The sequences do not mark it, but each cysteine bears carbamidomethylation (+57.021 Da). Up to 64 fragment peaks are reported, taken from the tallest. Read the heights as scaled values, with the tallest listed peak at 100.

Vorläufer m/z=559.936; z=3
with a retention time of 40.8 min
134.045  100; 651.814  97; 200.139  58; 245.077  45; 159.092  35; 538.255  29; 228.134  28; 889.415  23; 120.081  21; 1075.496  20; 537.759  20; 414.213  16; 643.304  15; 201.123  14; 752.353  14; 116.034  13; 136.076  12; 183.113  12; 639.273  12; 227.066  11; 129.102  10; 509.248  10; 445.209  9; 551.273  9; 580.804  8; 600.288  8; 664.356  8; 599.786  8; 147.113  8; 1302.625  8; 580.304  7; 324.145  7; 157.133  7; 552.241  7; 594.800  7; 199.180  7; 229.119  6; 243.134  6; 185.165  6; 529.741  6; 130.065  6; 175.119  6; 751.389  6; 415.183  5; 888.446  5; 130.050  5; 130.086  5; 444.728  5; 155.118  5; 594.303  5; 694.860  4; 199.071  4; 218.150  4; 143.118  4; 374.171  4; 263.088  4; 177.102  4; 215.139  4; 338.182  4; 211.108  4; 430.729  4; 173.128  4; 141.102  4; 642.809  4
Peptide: NLWHLSHEGLDLED (almost certain, 99%)
PTMs: none
Calculated mass: 1676.7794 Da
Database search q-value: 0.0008
Protein: Argininosuccinate synthase (argG, A3DBU1)
Specificity: one end was not made by the enzyme
Ion assignments: 116.034 [y1-H2O+], 134.045 [y1+], 159.092 [immonium W], 173.128 [internal LS-CO], 183.113 [internal LS-H2O], 200.139 [a2+], 201.123 [internal LS], 211.108 [b2-NH3+], 215.139 [internal LE-CO], 228.134 [b2+], 229.119 [internal LD], 243.134 [internal LE], 245.077 [y2-H2O+], 263.088 [y2+], 324.145 [internal WH], 338.182 [internal HLS], 414.213 [b3+], 415.183 [internal EGLD], 444.728 [b7++], 509.248 [b8++], 537.759 [b9++], 551.273 [b4+], 594.303 [b10++], 642.809 [b11-H2O++], 651.814 [b11++], 664.356 [b5+], 751.389 [b6+], 888.446 [b7+], 1302.625 [b11+]

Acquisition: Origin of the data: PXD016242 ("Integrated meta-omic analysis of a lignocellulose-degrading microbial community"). Proteins were subjected to digestion with trypsin. Instrument = Q Exactive; fragmentation = HCD.